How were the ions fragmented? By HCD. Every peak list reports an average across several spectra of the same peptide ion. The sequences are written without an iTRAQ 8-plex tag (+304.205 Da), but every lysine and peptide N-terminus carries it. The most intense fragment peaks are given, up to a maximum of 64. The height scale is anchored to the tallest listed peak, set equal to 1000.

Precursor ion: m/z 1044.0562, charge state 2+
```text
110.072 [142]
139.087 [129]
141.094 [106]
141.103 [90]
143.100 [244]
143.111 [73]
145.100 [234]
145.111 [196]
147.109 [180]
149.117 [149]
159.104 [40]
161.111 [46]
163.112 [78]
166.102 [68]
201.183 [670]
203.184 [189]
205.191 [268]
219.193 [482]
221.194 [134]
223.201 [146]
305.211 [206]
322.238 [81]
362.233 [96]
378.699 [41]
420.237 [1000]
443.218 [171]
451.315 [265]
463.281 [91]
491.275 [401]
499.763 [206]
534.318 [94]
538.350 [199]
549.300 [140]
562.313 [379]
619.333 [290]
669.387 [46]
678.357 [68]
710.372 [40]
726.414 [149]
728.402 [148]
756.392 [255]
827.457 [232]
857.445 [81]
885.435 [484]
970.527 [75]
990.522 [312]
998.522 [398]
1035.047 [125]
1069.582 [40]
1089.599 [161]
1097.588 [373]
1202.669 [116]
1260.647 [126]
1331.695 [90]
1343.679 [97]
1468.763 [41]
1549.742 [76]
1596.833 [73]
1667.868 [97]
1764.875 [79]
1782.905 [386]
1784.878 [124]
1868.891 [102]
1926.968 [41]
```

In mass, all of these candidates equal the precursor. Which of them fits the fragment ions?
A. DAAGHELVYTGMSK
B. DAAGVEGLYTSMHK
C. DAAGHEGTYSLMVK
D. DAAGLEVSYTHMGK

A, peptide DAAGHELVYTGMSK. b and y ions matched to peaks: 24 for A, 8 for B, 12 for C and 9 for D.

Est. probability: 99%
Peak identities: 110.072 -> imm H, 305.211 -> cleaved tag, 420.237 -> b1+, 451.315 -> y1+, 463.281 -> a2+, 491.275 -> b2+, 499.763 -> b7++, 534.318 -> a3+, 538.350 -> y2+, 549.300 -> b8++, 562.313 -> b3+, 619.333 -> b4+, 669.387 -> y3+, 726.414 -> y4+, 728.402 -> a5+, 756.392 -> b5+, 827.457 -> y5+, 857.445 -> a6+, 885.435 -> b6+, 970.527 -> a7+, 990.522 -> y6+, 998.522 -> b7+, 1035.047 -> parent-H2O++, 1069.582 -> a8+, 1089.599 -> y7+, 1097.588 -> b8+, 1202.669 -> y8+, 1260.647 -> b9+, 1331.695 -> y9+, 1343.679 -> b10-H2O+, 1468.763 -> y10+, 1549.742 -> b12+, 1596.833 -> y12+, 1667.868 -> y13+